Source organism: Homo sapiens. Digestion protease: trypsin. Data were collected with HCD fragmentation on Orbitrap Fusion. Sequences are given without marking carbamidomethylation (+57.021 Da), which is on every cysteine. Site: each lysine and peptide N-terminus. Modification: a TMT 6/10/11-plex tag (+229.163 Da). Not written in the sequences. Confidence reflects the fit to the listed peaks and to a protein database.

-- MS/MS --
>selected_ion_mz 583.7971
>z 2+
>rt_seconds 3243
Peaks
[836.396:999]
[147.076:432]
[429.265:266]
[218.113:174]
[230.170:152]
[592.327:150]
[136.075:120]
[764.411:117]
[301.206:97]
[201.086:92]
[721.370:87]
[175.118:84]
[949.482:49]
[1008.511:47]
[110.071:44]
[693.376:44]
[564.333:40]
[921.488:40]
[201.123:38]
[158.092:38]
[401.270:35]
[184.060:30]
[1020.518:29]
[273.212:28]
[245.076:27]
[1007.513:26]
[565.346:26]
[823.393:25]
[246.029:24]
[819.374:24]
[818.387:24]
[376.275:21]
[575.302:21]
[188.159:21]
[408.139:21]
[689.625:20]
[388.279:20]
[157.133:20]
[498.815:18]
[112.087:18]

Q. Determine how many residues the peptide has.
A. It contains 8 residues.

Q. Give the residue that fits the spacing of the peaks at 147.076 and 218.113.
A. The match is alanine (A): gap 71.037, residue mass 71.037.

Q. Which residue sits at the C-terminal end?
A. Q, glutamine.

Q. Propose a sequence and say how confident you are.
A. AQYEDIAQ (prob. 99%)

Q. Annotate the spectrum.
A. 136.075: immonium Y; 147.076: y1; 201.086: y2-NH3; 218.113: y2; 230.170: tag ion; 245.076: int. ED; 273.212: a1; 301.206: b1; 401.270: a2; 408.139: int. YED; 429.265: b2; 564.333: a3; 565.346: a3 iso1; 592.327: b3; 693.376: a4; 721.370: b4; 818.387: b5-H2O; 819.374: b5-NH3; 836.396: b5; 921.488: a6; 949.482: b6; 1020.518: b7

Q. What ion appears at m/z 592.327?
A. The ion observed at m/z 592.327 is b3. It represents the first 3 residues (AQY), charge 1+.

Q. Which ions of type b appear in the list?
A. b1, b2, b3, b4, b5, b6 and b7.

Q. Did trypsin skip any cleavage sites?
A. Missed cleavages: none.